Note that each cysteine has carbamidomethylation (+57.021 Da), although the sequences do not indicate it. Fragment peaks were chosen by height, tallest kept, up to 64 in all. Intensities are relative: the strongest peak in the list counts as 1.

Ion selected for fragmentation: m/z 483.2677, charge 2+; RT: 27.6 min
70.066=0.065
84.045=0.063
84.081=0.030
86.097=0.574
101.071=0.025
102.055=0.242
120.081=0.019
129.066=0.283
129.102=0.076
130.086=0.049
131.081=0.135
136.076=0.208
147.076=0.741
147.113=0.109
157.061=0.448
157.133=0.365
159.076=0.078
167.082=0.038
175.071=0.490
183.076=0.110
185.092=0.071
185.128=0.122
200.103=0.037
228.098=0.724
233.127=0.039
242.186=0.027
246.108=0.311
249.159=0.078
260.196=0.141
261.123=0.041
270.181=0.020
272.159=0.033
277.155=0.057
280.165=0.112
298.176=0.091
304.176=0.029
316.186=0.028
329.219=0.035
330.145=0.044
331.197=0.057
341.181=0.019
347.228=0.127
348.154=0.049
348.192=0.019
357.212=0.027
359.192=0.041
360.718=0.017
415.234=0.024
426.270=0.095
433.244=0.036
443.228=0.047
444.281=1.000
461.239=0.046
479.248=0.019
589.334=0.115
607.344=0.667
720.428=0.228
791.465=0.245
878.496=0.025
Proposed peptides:
1. SSAIYPSLK: secure
Modified residues: none | Calculated mass: 964.5229 Da | Source protein: D-xylose 1-dehydrogenase (xylB, B8H1Z0) | Location: 2-10 | Protein's organism: Caulobacter vibrioides | Measured neutral mass: 964.521 Da | Order taken from the database: none
Fragment ions:
70.066=0.065 [immonium P]
84.045=0.063 [?]
84.081=0.030 [immonium K-NH3]
86.097=0.574 [immonium L/I]
101.071=0.025 [?]
102.055=0.242 [?]
120.081=0.019 [?]
129.066=0.283 [?]
129.102=0.076 [y1-H2O]
130.086=0.049 [y1-NH3]
131.081=0.135 [SA-CO internal]
136.076=0.208 [immonium Y]
147.076=0.741 [a2]
147.113=0.109 [y1]
157.061=0.448 [b2-H2O]
157.133=0.365 [AI-CO internal]
159.076=0.078 [SA internal]
167.082=0.038 [PS-H2O internal]
175.071=0.490 [b2]
183.076=0.110 [?]
185.092=0.071 [PS internal]
185.128=0.122 [AI internal]
200.103=0.037 [?]
228.098=0.724 [b3-H2O]
233.127=0.039 [YP-CO internal]
242.186=0.027 [y2-H2O]
246.108=0.311 [b3]
249.159=0.078 [IY-CO internal]
260.196=0.141 [y2]
261.123=0.041 [YP internal]
270.181=0.020 [?]
272.159=0.033 [SAI internal]
277.155=0.057 [IY internal]
280.165=0.112 [PSL-H2O internal]
298.176=0.091 [PSL internal]
304.176=0.029 [y5²⁺]
316.186=0.028 [?]
329.219=0.035 [y3-H2O]
330.145=0.044 [YPS-H2O internal]
331.197=0.057 [a4]
341.181=0.019 [b4-H2O]
347.228=0.127 [y3]
348.154=0.049 [YPS internal]
348.192=0.019 [AIY internal]
357.212=0.027 [?]
359.192=0.041 [b4]
360.718=0.017 [y6²⁺]
415.234=0.024 [?]
426.270=0.095 [y4-H2O]
433.244=0.036 [?]
443.228=0.047 [?]
444.281=1.000 [y4]
461.239=0.046 [IYPS internal]
479.248=0.019 [?]
589.334=0.115 [y5-H2O]
607.344=0.667 [y5]
720.428=0.228 [y6]
791.465=0.245 [y7]
878.496=0.025 [y8]

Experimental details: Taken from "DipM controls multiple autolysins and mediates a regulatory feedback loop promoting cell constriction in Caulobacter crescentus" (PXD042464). Organism of origin: Caulobacter vibrioides. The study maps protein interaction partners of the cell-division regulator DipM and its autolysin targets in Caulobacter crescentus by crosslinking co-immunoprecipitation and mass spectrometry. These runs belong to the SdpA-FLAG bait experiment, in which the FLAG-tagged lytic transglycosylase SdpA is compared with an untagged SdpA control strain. Digestion protease: trypsin. Acquired on Q Exactive Plus with HCD.